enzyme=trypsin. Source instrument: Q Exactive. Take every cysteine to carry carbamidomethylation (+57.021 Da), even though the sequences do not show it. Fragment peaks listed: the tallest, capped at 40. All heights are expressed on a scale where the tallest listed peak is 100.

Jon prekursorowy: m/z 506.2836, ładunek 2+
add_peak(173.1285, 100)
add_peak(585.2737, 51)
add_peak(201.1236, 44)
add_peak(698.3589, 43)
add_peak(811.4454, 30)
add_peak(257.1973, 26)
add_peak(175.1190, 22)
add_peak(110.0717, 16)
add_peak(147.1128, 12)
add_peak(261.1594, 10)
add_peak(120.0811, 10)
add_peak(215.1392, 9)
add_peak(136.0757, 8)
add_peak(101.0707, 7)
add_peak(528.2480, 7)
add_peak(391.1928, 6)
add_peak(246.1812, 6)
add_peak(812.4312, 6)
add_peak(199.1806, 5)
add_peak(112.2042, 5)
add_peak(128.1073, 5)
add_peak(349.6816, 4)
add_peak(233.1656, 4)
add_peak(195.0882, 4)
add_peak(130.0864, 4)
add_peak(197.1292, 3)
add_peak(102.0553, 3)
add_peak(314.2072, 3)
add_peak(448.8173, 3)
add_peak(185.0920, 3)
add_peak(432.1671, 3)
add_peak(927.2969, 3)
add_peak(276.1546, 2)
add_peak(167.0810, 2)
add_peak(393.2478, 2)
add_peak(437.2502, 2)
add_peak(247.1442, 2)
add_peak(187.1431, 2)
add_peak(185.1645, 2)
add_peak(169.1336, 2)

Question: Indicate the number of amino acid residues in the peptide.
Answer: 9 residues in total.

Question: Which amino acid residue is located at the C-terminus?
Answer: Arginine, written R.

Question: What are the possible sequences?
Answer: TVILGHSER
Match confidence: very strong
Other candidates: none in contention

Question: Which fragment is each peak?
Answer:
y1 175.12
y3 391.19
y4 528.25
y5 585.27
y6 698.36
y6(2+) 349.68
y7 811.45
b2 201.12
b3 314.21
a2 173.13
internal-GH 195.09
immonium E 102.06
immonium H 110.07

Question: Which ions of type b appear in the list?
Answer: b2 and b3.

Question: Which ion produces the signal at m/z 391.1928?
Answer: The peak at m/z 391.1928 is the ion y3, which here means the last 3 residues (SER), charge 1+.

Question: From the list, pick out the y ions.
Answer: y1, y3, y4, y5, y6 and y7.